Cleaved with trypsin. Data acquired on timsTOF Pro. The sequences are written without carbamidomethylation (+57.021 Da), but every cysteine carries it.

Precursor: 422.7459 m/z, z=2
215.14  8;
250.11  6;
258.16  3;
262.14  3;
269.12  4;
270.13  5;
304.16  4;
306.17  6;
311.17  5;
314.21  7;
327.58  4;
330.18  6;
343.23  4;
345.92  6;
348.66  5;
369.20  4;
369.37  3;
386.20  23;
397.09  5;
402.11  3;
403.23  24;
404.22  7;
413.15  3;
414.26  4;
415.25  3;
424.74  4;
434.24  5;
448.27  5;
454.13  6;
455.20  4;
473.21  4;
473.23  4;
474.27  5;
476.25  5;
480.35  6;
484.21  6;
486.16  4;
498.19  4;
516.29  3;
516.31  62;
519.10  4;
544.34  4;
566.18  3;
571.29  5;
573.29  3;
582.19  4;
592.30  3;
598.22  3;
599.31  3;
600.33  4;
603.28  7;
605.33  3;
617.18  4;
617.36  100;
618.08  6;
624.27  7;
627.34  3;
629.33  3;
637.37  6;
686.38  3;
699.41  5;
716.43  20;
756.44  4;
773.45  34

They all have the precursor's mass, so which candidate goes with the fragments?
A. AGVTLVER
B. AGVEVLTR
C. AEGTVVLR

Answer: A

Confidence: confident
Peak annotations: 617.36 (y5), 516.31 (y4), 773.45 (y7), 403.23 (y3), 386.20 (y3-NH3), 716.43 (y6), 314.21 (internal VTL), 311.17 (b4-H2O), 699.41 (y6-NH3), 304.16 (y2), 600.33 (y5-NH3)